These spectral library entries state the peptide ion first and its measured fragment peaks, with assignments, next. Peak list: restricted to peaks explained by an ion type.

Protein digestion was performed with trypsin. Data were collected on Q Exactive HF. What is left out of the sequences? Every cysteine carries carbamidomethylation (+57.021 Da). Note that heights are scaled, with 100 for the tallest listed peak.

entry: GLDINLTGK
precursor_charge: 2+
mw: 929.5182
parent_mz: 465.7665
mass: [74.0606, 84.0813, 86.0970, 87.0557, 88.0401, 129.1024, 130.0862, 143.1178, 147.1130, 159.0767, 171.1129, 186.1252, 187.1439, 197.1289, 200.1390, 201.1233, 204.1340, 215.1387, 228.1342, 229.1183, 272.1591, 286.1395, 305.1823, 343.1602, 418.2642, 532.3088, 645.3893, 760.4146]
I: [5, 11, 100, 4, 1, 26, 5, 48, 10, 1, 12, 2, 20, 2, 1, 10, 5, 7, 5, 5, 1, 4, 9, 6, 2, 5, 2, 7]
label: ["imm T", "imm K-NH3", "imm L/I", "imm N", "imm D", "y1-H2O+", "y1-NH3+", "a2+", "y1+", "int(TG)", "b2+", "y2-H2O+", "int(LT-CO)", "int(LT-H2O)", "int(IN-CO)", "y4-NH3++", "y2+", "int(LT)", "int(IN)", "int(LD)", "int(LTG)", "b3+", "y3+", "int(DIN)", "y4+", "y5+", "y6+", "y7+"]
Match confidence: firm, 99%

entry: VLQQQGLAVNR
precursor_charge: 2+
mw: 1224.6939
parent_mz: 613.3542
mass: [86.0969, 101.0713, 143.1179, 171.1124, 175.1205, 185.1646, 213.1596, 242.1492, 257.1228, 272.1339, 289.1613, 341.2171, 370.2105, 388.2295, 459.2670, 498.2722, 572.3472, 629.3721, 740.4002, 757.4316, 868.4649, 885.4883, 996.5162, 1013.5524]
I: [92, 84, 6, 12, 32, 100, 43, 26, 31, 16, 26, 20, 15, 26, 65, 75, 17, 100, 15, 73, 25, 86, 20, 36]
label: ["imm L/I", "imm Q", "int(GL-CO)", "int(GL)", "y1+", "a2+", "b2+", "int(LQ)", "int(QQ)", "y2-NH3+", "y2+", "b3+", "int(LQQ)", "y3+", "y4+", "int(LQQQ)", "y5+", "y6+", "y7-NH3+", "y7+", "y8-NH3+", "y8+", "y9-NH3+", "y9+"]
Match confidence: firm, 99%

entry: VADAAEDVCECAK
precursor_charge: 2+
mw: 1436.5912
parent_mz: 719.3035
mass: [129.1020, 130.0863, 133.0429, 143.0810, 143.1178, 147.1129, 159.0759, 171.1126, 187.0708, 201.0852, 201.1230, 218.1499, 258.1080, 272.1238, 286.1395, 290.0782, 316.1151, 329.1434, 329.1825, 357.1756, 378.1832, 387.1479, 450.1091, 489.2155, 507.2209, 667.2550, 766.3209, 881.3481, 992.3878, 1010.3879, 1081.4298, 1152.4564, 1267.4839, 1338.5161]
I: [9, 6, 6, 7, 71, 17, 19, 65, 40, 9, 27, 11, 55, 6, 100, 10, 8, 26, 8, 21, 38, 6, 7, 10, 20, 60, 42, 53, 7, 51, 55, 8, 27, 9]
label: ["y1-H2O+", "y1-NH3+", "imm C(cam)", "int(AA)", "a2+", "y1+", "int(AD-CO)", "b2+", "int(AD)", "int(AE)", "y2-NH3+", "y2+", "int(ADA)", "int(AAE)", "b3+", "int(CE)", "int(AED)", "int(ADAA)", "a4+", "b4+", "y3+", "int(DAAE)", "int(CEC)", "y4-H2O+", "y4+", "y5+", "y6+", "y7+", "y8-H2O+", "y8+", "y9+", "y10+", "y11+", "y12+"]
Match confidence: firm, 99%

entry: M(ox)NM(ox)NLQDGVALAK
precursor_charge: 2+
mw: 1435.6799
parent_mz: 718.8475
mass: [101.0709, 129.1024, 130.0863, 147.1124, 200.1388, 201.1232, 218.1494, 262.0855, 272.1223, 331.2335, 345.1207, 402.2701, 409.1189, 503.2256, 523.1644, 558.3619, 636.2444, 673.3889, 784.4216, 801.4439, 914.5220, 1028.5729]
I: [11, 41, 21, 42, 15, 100, 66, 43, 10, 23, 23, 49, 14, 70, 10, 38, 11, 32, 22, 25, 17, 25]
label: ["imm Q", "y1-H2O+", "y1-NH3+", "y1+", "y2-H2O+", "y2-NH3+", "y2+", "b2+", "int(DGV)", "y3+", "b3-CH4SO+", "y4+", "b3+", "int(M(ox)NLQ)", "b4+", "y6+", "b5+", "y7+", "y8-NH3+", "y8+", "y9+", "y10+"]
Match confidence: firm, 99%